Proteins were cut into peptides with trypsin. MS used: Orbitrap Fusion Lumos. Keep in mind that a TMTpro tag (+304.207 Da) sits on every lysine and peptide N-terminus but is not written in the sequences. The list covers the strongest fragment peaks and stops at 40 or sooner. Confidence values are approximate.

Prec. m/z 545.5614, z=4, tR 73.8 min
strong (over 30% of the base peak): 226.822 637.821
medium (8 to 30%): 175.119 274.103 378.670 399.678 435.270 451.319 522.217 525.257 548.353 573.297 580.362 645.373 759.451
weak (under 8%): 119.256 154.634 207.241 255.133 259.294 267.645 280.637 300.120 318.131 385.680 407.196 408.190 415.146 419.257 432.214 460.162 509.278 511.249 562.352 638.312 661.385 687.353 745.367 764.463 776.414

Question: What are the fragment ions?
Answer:
  451.319 y1
  580.362 y2
  764.463 b4
  573.297 b7++
  637.821 b8++
  687.353 b9++
  562.352 y2-H2O

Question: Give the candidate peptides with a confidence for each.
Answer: LAFQHDEEVLIEK (0.99)